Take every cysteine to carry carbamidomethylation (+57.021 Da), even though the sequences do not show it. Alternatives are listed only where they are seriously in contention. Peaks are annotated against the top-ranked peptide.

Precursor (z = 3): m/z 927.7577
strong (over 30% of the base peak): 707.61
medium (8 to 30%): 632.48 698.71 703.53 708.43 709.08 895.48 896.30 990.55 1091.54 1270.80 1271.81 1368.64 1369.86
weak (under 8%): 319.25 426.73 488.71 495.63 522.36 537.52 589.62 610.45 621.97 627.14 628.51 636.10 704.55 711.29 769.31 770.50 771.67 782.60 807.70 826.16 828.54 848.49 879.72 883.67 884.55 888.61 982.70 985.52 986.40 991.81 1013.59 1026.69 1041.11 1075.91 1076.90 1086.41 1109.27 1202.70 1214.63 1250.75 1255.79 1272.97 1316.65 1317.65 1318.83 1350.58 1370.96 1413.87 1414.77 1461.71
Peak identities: 319.25 y3 | 632.48 y6 | 703.53 y7 | 990.55 y10 | 1091.54 y11 | 1316.65 y13 | 1413.87 y14 | 707.61 y14^2+ | 828.54 y16^2+ | 628.51 b12^2+ | 1368.64 b13 | 1202.70 y12-17 | 1270.80 b13-98 | 636.10 b13-98^2+ | 1026.69 b21-98^2+ | 698.71 y14-18^2+ or y14-17^2+ | 895.48 precursor-98^3+ | 1271.81 b13-98 13C | 1317.65 y13 13C | 1414.77 y14 13C
Call: GGLKGS(ph)KSEDSELPPQTASEAPSEGSR
ID confidence: 35%
Runners-up: GGLKGSKS(ph)EDSELPPQTASEAPSEGSR (prob. 30%); GGLKGSKSEDS(ph)ELPPQTASEAPSEGSR (prob. 15%)
Observed mass: 2780.251 Da

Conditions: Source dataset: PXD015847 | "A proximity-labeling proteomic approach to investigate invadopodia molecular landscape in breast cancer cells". The sample was taken from Homo sapiens. The sample: strain: MDA-MB-231; material: cells; extract: avidin pulldown of biotinylated proteins. Digestion enzyme: trypsin. Data acquired on LTQ Orbitrap Velos. MS2 resolution: low (0.5 m/z tolerance).